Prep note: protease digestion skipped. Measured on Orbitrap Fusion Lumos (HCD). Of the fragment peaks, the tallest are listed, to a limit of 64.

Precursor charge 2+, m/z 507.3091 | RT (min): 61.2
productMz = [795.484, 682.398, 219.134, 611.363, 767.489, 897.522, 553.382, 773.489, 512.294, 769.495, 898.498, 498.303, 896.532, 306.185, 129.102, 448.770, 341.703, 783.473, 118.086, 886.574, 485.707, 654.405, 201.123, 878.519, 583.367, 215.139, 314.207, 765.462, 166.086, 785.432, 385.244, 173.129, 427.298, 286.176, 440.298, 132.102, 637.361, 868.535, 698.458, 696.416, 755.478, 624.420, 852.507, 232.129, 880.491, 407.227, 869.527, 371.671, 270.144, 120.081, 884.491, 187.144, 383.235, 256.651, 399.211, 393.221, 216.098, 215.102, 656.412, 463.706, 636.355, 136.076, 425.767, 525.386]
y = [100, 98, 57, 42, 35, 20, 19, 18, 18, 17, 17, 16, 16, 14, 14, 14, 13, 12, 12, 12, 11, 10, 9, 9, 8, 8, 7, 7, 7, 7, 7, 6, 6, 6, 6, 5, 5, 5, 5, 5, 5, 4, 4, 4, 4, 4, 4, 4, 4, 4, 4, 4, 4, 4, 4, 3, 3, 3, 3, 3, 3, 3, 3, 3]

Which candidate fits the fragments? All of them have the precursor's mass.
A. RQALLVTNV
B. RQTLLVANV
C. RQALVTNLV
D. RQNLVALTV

Option: D; peptide: RQNLVALTV.

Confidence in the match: confident, 99%
Interpreted peaks:
  118.086 y1
  187.144 LT-CO internal
  201.123 y2-H2O
  215.139 LT internal
  219.134 y2
  256.651 b4²⁺
  286.176 ALT internal
  306.185 b5²⁺
  314.207 y3-H2O
  341.703 b6²⁺
  385.244 y4-H2O
  399.211 b3
  448.770 b8²⁺
  498.303 prec-H2O²⁺
  512.294 b4
  583.367 a5
  611.363 b5
  654.405 a6
  682.398 b6
  767.489 a7
  795.484 b7
  868.535 a8
  878.519 b8-H2O
  896.532 b8
Likely co-fragmented peptide: RLLGLETNV (2+, m/z 507.80): y2 232.129, b4 440.298, b5 553.382, b7 783.473, b8 897.522